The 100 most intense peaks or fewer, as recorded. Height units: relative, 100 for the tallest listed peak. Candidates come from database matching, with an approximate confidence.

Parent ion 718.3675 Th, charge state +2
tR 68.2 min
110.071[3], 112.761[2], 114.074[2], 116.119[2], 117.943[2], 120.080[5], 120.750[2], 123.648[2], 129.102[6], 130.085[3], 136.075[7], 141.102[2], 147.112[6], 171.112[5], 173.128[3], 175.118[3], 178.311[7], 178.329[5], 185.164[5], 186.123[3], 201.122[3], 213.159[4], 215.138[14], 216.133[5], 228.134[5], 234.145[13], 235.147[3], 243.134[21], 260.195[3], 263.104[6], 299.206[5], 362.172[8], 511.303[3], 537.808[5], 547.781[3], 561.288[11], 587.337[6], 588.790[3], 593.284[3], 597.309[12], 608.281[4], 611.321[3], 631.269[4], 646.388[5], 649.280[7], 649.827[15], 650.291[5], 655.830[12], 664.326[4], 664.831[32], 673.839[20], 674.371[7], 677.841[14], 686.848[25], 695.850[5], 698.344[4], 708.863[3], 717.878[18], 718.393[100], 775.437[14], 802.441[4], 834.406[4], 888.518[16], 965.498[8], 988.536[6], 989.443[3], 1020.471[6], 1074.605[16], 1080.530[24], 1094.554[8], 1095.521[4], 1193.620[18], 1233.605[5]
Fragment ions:
- y1 +K, 147.11
- y2 +L, 260.20
- y5 +GED, 561.29
- y6 +I, 674.37
- y7 +Q, 802.44
- y8 +Y, 965.50
- y9 +D, 1080.53
- y10 +L, 1193.62
- y10^2, 597.31
- b2 +LE, 243.13
- y1-18, 129.10
- y1-17, 130.09
- y10-17^2, 588.79
- a2, 215.14
- imm(Y), 136.08
Suggested sequence: LELDYQIGEDLK
Reliability: firm, 99%
PTMs: none; Elemental formula: C64H102N14O23; Calculated monoisotopic mass: 1434.7242 Da; Bonds covered: 8 of 11; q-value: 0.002; Neutral mass: 1434.720 Da; Stretches of unproven order: L1-E2, G8-D10

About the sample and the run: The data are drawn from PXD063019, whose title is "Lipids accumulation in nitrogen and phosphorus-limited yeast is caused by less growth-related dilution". The study covers Yarrowia lipolytica and Rhodotorula toruloides. Experimental condition: strain: IFO0880; material: cells; method: label-free data-dependent acquisition, Orbitrap Fusion Lumos. The digest was prepared with trypsin. Acquired with HCD fragmentation.